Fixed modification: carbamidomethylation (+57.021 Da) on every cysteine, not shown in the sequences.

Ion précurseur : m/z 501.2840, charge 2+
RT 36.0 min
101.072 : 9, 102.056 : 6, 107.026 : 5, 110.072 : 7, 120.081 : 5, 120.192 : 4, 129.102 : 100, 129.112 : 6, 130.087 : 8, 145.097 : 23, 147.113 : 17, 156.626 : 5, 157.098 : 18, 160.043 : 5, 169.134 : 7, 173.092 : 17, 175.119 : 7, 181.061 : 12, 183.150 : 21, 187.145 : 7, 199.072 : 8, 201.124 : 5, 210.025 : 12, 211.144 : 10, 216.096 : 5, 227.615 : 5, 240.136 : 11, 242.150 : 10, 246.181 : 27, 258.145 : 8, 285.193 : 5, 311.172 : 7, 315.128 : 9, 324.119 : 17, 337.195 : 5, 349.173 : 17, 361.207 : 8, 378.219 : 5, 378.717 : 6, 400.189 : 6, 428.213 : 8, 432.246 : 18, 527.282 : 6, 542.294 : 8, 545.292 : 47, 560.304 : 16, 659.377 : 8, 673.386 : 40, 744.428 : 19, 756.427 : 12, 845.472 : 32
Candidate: GVTALQADVK
Probability correct: 99%
Lower-ranked matches: none found
Modifications: none
Error: -1.9 ppm
Backbone bonds with an ion: 8 of 9
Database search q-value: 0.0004
Residues whose order the peaks leave open: G1-V2
Matched peaks: {"101.072": "imm(Q)", "129.102": "a2", "130.087": "y1-NH3", "145.097": "int. TA-CO", "147.113": "y1", "157.098": "b2", "173.092": "int. TA", "201.124": "int. VT", "240.136": "b3-H2O", "242.150": "int. LQ", "246.181": "y2", "258.145": "b3", "311.172": "b4-H2O", "315.128": "int. QAD", "337.195": "y6++", "361.207": "y3", "428.213": "int. LQAD", "432.246": "y4", "542.294": "y5-H2O", "560.304": "y5", "673.386": "y6", "744.428": "y7", "845.472": "y8"}

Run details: The digesting enzyme was trypsin. Which instrument and fragmentation? Q Exactive and HCD.